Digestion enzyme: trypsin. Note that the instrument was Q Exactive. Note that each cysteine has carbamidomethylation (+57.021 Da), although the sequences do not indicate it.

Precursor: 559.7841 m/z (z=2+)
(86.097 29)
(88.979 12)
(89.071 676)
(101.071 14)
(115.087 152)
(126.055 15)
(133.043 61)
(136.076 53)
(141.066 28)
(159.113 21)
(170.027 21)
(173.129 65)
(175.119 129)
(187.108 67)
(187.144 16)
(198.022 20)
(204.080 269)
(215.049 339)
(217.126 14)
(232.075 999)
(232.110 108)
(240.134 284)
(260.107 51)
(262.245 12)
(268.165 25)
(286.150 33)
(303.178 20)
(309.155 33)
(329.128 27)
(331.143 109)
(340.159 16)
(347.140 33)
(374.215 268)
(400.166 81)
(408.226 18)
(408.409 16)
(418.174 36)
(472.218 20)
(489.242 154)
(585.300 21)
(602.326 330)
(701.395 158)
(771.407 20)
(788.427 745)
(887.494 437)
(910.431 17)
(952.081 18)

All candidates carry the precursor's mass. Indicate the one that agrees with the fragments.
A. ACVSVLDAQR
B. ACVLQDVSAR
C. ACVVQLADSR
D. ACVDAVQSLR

A

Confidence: 99%
Assigned peaks:
m/z 175.119: y1+
m/z 303.178: y2+
m/z 374.215: y3+
m/z 489.242: y4+
m/z 602.326: y5+
m/z 701.395: y6+
m/z 788.427: y7+
m/z 887.494: y8+
m/z 232.075: b2+
m/z 331.143: b3+
m/z 418.174: b4+
m/z 286.150: y2-NH3+
m/z 472.218: y4-NH3+
m/z 585.300: y5-NH3+
m/z 771.407: y7-NH3+
m/z 400.166: b4-H2O+
m/z 204.080: a2+
m/z 159.113: int(VS-CO)
m/z 187.108: int(VS)
m/z 232.110: int(CV-CO)
m/z 260.107: int(CV)
m/z 329.128: int(CVS-H2O)
m/z 347.140: int(CVS)
m/z 86.097: imm. L/I
m/z 101.071: imm. Q
m/z 133.043: imm. C(cam)